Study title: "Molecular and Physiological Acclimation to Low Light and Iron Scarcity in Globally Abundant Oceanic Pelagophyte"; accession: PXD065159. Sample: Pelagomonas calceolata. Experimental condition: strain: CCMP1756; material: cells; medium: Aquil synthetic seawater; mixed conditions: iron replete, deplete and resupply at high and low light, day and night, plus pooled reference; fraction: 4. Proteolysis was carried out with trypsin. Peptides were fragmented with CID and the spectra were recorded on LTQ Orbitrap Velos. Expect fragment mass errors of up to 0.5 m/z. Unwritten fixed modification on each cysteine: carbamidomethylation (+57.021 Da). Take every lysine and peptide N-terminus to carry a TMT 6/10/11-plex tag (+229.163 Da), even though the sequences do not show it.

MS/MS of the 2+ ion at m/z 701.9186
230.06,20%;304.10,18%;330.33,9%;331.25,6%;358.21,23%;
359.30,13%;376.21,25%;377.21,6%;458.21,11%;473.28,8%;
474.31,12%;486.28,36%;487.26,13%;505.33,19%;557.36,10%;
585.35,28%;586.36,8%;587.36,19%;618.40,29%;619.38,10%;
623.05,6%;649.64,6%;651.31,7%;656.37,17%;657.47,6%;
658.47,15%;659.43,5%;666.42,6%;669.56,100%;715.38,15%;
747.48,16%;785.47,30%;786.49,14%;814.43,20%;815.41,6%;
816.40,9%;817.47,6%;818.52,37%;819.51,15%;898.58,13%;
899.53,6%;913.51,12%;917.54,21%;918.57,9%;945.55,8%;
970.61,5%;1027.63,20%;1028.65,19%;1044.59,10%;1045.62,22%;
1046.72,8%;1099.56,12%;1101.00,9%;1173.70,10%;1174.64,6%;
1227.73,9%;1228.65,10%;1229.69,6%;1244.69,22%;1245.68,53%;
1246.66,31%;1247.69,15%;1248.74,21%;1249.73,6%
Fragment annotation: 376.21 = y1 +K, 505.33 = y2 +E, 618.40 = y3 +I, 747.48 = y4 +E, 818.52 = y5 +A, 917.54 = y6 +V, 1045.62 = y7 +Q, 358.21 = b1 +Q, 486.28 = b2 +Q, 585.35 = b3 +V, 656.37 = b4 +A, 785.47 = b5 +E, 898.58 = b6 +I, 330.33 = a1, 458.21 = a2, 557.36 = a3, 1027.63 = b7 or y7-H2O, 377.21 = y1 13C, 586.36 = b3 13C, 619.38 = y3 13C, 657.47 = b4 13C, 786.49 = b5 13C, 819.51 = y5 13C, 918.57 = y6 13C, 1046.72 = y7 13C
Candidates: {"QQVAEIEK": "99%"}
Precursor neutral mass: 1401.823 Da
Residues whose order the peaks leave open: none